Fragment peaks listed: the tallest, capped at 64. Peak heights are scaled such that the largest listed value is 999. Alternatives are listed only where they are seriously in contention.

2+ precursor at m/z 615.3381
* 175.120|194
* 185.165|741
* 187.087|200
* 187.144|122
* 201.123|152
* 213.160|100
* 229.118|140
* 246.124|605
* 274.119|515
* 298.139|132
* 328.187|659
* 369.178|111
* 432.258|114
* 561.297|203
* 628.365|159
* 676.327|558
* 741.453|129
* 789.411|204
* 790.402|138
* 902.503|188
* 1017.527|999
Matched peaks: y1 at 175.120; y4 at 432.258; y5 at 561.297; y6 at 676.327; y7 at 789.411; y8 at 902.503; y9 at 1017.527; b2 at 213.160; b3 at 328.187; a2 at 185.165; int. DL-CO at 201.123; int. DL at 229.118
What it could be:
1) LVDLLDEAVSR, very strong
Modifications: none | Formula: C53H92N14O19 | Calculated mass: 1228.6663 Da | Precursor mass error: -3.8 ppm | Explained intensity: 67% | Cleavages seen: 7 of 10 | Observed mass: 1228.662 Da

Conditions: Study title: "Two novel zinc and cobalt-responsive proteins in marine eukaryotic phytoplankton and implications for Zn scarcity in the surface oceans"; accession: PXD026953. The sample: organism: Thalassiosira pseudonana; strain: CCMP1335; material: whole cells; treatment: cobalt added (no zinc); time: log phase; medium: EDTA-buffered trace metal seawater medium. Protease for the digest: trypsin. Acquisition was done on Q Exactive.